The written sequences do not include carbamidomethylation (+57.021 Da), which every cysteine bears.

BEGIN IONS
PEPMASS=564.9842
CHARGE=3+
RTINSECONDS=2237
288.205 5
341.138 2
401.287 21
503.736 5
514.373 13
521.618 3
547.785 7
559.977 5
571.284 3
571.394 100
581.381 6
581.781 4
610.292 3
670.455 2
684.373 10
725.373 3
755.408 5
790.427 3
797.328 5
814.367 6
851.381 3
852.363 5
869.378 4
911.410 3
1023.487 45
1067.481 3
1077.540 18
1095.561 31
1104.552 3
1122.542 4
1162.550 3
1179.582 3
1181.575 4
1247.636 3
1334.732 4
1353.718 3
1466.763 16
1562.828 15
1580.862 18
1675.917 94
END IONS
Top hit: ILDRGEAGD(-18.01)NVGLLLR
ID confidence: 0.85
Modifications: dehydration on D9; Error: -0.6 ppm; Share of listed intensity explained: 54%; Cleavages seen: 9 of 15; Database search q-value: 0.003; From protein: Elongation factor Tu (tuf, A5FIJ9); Location: 266-281; Order not fixed by the main ion series: D3-E6, G8-N10, L15-R16
Assignments:
y5 571.394
b10 1023.487
y3 401.287
y14 1466.763
y15-NH3 1562.828
y4 514.373
b6 684.373
b7 755.408
y2 288.205
b10-NH3++ 503.736
b11 1122.542
b12-NH3++ 581.781
y13-NH3 1334.732
y15++ 790.427
y14-NH3++ 725.373
b11-H2O 1104.552
b12 1179.582
b12-NH3 1162.550
y6 670.455

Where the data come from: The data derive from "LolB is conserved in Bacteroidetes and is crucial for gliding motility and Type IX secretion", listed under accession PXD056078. The sample was taken from Flavobacterium johnsoniae. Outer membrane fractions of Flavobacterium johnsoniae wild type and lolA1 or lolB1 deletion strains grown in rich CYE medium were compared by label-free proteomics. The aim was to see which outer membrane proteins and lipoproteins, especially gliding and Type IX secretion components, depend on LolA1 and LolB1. The proteins had been digested by trypsin. Which instrument? timsTOF Pro.